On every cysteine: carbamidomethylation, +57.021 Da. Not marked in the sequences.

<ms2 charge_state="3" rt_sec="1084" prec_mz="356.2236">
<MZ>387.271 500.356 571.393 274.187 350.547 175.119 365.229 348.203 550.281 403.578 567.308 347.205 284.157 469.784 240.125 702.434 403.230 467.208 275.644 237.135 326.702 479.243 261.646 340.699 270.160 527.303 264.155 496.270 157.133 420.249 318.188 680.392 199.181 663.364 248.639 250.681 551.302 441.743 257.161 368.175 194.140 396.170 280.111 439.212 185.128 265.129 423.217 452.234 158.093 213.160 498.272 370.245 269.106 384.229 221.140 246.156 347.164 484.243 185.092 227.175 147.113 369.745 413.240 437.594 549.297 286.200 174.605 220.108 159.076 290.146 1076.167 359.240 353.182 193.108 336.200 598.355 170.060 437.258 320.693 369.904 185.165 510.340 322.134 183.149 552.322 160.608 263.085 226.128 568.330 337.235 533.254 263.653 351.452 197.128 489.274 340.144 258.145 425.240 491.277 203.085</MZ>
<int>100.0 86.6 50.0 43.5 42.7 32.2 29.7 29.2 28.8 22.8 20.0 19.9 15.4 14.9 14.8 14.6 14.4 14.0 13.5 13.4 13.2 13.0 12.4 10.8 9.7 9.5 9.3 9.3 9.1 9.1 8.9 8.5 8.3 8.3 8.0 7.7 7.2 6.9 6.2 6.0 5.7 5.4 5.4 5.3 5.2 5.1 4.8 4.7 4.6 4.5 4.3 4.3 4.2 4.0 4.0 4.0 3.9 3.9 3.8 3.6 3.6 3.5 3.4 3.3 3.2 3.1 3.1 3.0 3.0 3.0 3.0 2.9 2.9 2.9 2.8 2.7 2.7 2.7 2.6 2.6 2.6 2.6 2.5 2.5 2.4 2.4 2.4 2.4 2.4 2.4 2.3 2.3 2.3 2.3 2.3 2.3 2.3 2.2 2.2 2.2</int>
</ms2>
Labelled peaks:
* 387.271 = y3+
* 500.356 = y4+
* 571.393 = y5+
* 274.187 = y2+
* 350.547 = precursor-NH3+++
* 175.119 = y1+
* 365.229 = b3+
* 348.203 = b3-NH3+
* 550.281 = b5-NH3+
* 567.308 = b5+
* 284.157 = b5++
* 469.784 = y8++
* 240.125 = b4-NH3++
* 702.434 = y6+
* 275.644 = b5-NH3++
* 237.135 = int(VH)
* 479.243 = b4-NH3+
* 340.699 = b6++
* 496.270 = b4+
* 157.133 = int(AI-CO)
* 420.249 = y7++
* 680.392 = b6+
* 199.181 = int(II-CO)
* 663.364 = b6-NH3+
* 248.639 = b4++
* 250.681 = y4++
* 257.161 = y2-NH3+
* 368.175 = int(VHM)
* 194.140 = y3++
* 439.212 = int(VHMA)
* 185.128 = int(AI)
* 158.093 = y1-NH3+
* 213.160 = int(IV)
* 370.245 = y3-NH3+
* 269.106 = int(HM)
* 227.175 = int(II)
* 549.297 = b5-H2O+
* 286.200 = y5++
* 174.605 = b3-NH3++
* 185.165 = int(IV-CO)
* 337.235 = a3+
* 340.144 = int(HMA)
* 203.085 = int(MA)
Ranking:
1) KVHMAIIVR (confidence 0.99)
Modifications: none; Formula: C48H87N15O10S; Theoretical neutral mass: 1065.6481 Da; Precursor error: +0.8 ppm; Matched intensity: 71%; Bond coverage: 8 of 8; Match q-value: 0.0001; Observed mass: 1065.649 Da; Stretches of unproven order: none

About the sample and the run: The sample was prepared from Toxoplasma gondii ME49. Proximity-labelling proteomics in Toxoplasma gondii to map protein neighbourhoods of the inner conoid. CF5-TurboID samples were compared with cytosolic TurboID controls, and N- and C-terminal ICAT TurboID fusions were compared with matching controls, with two to three biological replicates each. Experimental condition: extract: streptavidin enrichment of biotinylated proteins, in-gel tryptic digest. Protein cleavage by trypsin.